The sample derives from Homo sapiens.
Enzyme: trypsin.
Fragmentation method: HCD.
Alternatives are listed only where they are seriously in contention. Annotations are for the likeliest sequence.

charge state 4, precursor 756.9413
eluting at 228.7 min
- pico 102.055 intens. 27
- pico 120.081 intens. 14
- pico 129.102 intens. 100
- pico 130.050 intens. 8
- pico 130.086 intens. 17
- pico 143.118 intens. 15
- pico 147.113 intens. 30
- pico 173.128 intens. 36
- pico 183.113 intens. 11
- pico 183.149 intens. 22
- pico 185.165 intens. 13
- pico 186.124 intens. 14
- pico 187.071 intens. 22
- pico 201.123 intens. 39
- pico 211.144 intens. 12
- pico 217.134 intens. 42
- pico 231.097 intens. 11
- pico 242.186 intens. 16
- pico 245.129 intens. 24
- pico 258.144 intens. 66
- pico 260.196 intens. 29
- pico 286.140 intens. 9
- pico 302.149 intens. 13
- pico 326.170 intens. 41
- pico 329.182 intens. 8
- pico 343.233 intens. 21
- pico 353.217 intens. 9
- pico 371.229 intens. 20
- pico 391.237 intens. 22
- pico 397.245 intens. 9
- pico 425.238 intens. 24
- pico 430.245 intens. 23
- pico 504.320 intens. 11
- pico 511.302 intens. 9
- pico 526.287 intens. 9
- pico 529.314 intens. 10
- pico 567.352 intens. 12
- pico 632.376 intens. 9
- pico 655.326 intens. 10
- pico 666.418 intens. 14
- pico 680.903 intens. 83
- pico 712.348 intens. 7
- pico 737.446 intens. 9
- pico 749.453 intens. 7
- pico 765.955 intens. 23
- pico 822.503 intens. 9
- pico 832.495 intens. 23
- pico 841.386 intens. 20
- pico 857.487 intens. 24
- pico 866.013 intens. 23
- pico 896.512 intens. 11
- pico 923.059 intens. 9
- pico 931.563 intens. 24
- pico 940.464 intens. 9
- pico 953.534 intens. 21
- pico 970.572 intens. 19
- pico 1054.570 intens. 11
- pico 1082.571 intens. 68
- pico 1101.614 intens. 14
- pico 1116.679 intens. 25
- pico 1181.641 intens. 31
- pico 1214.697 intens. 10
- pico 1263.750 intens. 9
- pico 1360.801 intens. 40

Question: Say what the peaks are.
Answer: 129.102 y1-H2O | 680.903 y12++ | 1082.571 b10 | 258.144 int SLG | 217.134 int PF-CO | 326.170 int PID | 1360.801 y12 | 201.123 int VT | 173.128 int VT-CO | 1181.641 b11 | 147.113 y1 | 260.196 y2 | 102.055 imm E | 1116.679 y10 | 425.238 int PIDV | 931.563 y8 | 245.129 int PF | 765.955 y14++ | 832.495 y7 | 430.245 int PFGK | 866.013 y16++ | 183.149 int LP-CO | 391.237 y3 | 187.071 int EG | 953.534 b9 | 371.229 int ISLG | 130.086 y1-NH3 | 242.186 b2 | 120.081 imm F | 666.418 b6 | 186.124 int GK | 302.149 int PFG | 211.144 int LP | 567.352 b5 | 504.320 y4 | 896.512 b8 | 231.097 int TE | 183.113 int VT-H2O | 1054.570 a10 | 655.326 int PIDVTE | 529.314 int PFGKV | 526.287 int PIDVT | 822.503 y15++ | 1263.750 y11 | 632.376 y11++ | 737.446 y13++ | 286.140 int GEV | 329.182 int TNL | 749.453 b7-H2O

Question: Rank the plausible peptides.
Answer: KLPIDVTEGEVISLGLPFGKVTNLLMLK
Match confidence: very high

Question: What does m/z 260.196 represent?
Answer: Peak m/z 260.196 -> y2: the last 2 residues (LK), charge 1+.

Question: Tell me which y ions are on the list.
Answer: y1, y2, y3, y4, y7, y8, y10, y11, y12, y13, y14, y15 and y16.

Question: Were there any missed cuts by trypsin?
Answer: 2 skipped, after K1 and K20.

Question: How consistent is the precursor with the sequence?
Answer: The error is +0.5 ppm relative to the theoretical m/z of 756.9409.